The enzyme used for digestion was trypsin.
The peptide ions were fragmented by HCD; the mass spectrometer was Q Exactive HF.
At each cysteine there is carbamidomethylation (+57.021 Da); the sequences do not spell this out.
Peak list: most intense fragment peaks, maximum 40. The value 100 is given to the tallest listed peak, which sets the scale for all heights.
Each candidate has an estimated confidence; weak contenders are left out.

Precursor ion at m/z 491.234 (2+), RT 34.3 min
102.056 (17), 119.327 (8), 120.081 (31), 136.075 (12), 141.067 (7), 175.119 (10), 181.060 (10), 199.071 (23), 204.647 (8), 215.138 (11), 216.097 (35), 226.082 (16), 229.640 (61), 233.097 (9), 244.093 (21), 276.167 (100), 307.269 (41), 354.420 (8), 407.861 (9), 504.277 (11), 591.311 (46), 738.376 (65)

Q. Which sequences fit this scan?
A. NEFSIDTR (99%)

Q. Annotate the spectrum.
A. 175.119 y1; 276.167 y2; 504.277 y4; 591.311 y5; 738.376 y6; 244.093 b2; 226.082 b2-H2O; 216.097 a2; 102.056 Imm-E; 120.081 Imm-F

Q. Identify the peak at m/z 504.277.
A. m/z 504.277 is identified as y4, representing the last 4 residues (IDTR), charge 1+.

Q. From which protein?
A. Putative actin-binding cytoskeleton protein filamin (A0A6B0VGE8), residues 1661 to 1668; it is shared, with other genes numbering 1.